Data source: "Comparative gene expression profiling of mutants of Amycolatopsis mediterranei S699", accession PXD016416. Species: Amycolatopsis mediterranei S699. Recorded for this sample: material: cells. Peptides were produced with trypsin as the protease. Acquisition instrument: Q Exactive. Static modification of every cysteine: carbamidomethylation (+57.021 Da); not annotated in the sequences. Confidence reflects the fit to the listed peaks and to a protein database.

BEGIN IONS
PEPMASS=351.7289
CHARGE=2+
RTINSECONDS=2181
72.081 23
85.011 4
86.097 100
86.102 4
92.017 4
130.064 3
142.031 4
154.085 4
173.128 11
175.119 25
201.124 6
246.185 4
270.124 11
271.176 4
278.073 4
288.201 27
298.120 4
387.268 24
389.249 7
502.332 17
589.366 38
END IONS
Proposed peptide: ISLGKGK
P(correct): 90%
Mods: none; Formula: C31H59N9O9; Calculated mass: 701.4436 Da; Bonds covered: 3 of 6; Source protein: histidine kinase (RAM_44390, A0A9R0P6X1); Residues: 79-85
Marked peaks: y4 at 389.249; y5 +L at 502.332; y6 +S at 589.366; b2 +IS at 201.124; a2 at 173.128; Imm-L/I at 86.097